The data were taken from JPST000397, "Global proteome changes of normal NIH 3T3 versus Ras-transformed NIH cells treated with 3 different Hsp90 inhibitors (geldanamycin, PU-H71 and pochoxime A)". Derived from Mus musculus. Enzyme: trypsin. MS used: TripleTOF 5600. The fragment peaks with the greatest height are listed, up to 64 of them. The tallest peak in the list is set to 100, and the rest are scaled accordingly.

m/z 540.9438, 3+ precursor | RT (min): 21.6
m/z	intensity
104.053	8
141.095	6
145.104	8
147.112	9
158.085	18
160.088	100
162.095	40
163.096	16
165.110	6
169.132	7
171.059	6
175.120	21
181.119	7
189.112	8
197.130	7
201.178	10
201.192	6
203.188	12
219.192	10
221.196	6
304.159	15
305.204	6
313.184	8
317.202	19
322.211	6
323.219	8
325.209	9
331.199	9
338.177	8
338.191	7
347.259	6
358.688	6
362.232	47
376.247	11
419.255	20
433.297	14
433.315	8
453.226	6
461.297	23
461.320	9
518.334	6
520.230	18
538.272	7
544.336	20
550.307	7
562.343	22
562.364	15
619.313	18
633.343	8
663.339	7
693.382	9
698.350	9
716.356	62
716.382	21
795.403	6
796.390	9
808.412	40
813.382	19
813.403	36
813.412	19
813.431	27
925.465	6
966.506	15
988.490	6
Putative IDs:
- [+304.2054]-GVTMDPPVSEER: 99%
Modifications: an iTRAQ 8-plex tag on the N-terminus; Calculated mass: 1619.8132 Da; Precursor error: -2.2 ppm; Intensity explained: 37%; Neutral mass: 1619.810 Da; Residues the ladder does not order: S9-E10
Fragment matches:
mz,ion
104.053,M immonium
175.120,y1
304.159,y2
358.688,y6++
362.232,b1
433.315,a2
461.297,b2
520.230,y4
544.336,b3-H2O
562.343,b3
619.313,y5
693.382,b4
698.350,y6-H2O
716.356,y6
795.403,y7-H2O
796.390,y7-NH3
808.412,b5
813.412,y7